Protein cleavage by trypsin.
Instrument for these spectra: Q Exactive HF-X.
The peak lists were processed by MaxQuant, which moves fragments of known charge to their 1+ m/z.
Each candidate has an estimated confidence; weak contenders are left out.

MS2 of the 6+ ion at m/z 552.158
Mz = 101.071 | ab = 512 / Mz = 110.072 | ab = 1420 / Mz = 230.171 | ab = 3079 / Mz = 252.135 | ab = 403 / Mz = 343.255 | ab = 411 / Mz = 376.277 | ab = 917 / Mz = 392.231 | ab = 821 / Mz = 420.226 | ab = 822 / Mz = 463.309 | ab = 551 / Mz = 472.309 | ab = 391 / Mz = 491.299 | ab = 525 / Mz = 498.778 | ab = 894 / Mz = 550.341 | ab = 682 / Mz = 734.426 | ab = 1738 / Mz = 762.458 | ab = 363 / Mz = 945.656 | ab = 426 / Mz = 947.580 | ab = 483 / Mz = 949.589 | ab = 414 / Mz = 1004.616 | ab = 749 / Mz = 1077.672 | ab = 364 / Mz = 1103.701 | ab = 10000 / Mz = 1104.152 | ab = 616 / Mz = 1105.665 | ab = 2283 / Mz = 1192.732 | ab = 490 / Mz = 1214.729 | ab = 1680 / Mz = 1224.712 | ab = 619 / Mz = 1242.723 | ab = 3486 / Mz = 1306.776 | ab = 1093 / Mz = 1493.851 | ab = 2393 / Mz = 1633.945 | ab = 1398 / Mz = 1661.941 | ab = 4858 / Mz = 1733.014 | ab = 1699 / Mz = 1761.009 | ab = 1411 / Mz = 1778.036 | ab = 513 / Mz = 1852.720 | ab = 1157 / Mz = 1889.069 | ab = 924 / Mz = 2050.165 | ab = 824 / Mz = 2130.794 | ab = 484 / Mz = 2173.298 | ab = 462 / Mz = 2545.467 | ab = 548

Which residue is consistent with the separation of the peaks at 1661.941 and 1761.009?
Gap: 99.068 | Match: valine (V) | Residue mass: 99.068

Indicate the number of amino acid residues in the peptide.
The peptide has 24 residues.

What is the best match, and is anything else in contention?
  [TMT6plex]-AK[TMT6plex]SSTATHPPGPAVQLNK[TMT6plex]TPSSSK[TMT6plex]: 0.99

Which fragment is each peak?
101.071,Imm-Q
110.072,Imm-H
230.171,whole tag
252.135,internal PPG
376.277,y1+
420.226,internal PPGPA
463.309,y2+
472.309,internal NK[TMT6plex]
550.341,y3+
734.426,y5+
1004.616,b6+
1077.672,a7+
1105.665,b7+
1192.732,y7+
1214.729,a8+
1224.712,b8-H2O+
1242.723,b8+
1306.776,y8+
1493.851,b11+
1633.945,a13+
1661.941,b13+
1733.014,a14+
1761.009,b14+
1889.069,b15+

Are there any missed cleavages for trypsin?
2 left uncut: after K2 and K18.